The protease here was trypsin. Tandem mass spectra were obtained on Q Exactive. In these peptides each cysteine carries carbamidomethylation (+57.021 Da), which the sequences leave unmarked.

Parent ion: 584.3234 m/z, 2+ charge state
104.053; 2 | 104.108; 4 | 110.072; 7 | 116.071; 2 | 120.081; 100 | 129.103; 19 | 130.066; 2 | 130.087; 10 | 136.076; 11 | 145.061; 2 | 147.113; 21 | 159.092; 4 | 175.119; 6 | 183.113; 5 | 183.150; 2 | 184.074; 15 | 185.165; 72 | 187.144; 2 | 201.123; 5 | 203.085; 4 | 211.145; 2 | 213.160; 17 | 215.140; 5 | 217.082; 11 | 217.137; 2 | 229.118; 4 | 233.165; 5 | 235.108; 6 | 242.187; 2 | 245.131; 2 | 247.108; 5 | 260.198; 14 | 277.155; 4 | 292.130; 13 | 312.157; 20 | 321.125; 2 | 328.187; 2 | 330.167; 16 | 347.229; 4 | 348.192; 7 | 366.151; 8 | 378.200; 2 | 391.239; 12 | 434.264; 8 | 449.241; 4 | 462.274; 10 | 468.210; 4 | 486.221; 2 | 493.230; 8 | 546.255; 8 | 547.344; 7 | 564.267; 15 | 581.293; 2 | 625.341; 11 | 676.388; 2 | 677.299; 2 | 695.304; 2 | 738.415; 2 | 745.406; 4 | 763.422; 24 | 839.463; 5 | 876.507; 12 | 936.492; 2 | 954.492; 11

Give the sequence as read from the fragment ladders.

The uncharged mass of the precursor at m/z 584.3234 (2+) is 1166.632 Da.

Reading the y ions from the C-terminus, with water plus a proton (19.018) as the start:
y1 147.113: +128.095 = K
y2 260.198: +113.085 = L/I
y3 347.229: +87.031 = S
y4 434.264: +87.035 = S
y5 547.344: +113.080 = L/I
y6 676.388: +129.044 = E
y7 763.422: +87.034 = S
y8 876.507: +113.085 = L/I
Gap between the last y ion and the whole peptide (MH+): 291.13 = tentatively Q + Y, order unknown

Series: b; read from: N-terminus; start: a proton (1.007):
b2 145.061: +144.054 = tentatively G + S, order unknown
b3 292.130: +147.069 = F

These singly charged ions give only part of the sequence: [144.054 Da]FLSELSSLK. L stands for leucine or isoleucine, which have the same mass.

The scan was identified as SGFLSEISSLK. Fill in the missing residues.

144.054: SG, 144.053 by calculation
Peptide mass: 1166.618 Da (calculated).

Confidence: 90%
Fragment matches:
ion	m/z
immonium F	120.081
y7	763.422
y1	147.113
int(LSE-18)	312.157
y1-18	129.103
int(LSE)	330.167
y2	260.198
b3	292.130
y8	876.507
y1-17	130.087
y4	434.264
int(FLS)	348.192
y5	547.344
y3	347.229
y7-18	745.406
y2-18	242.187
y6	676.388
b2	145.061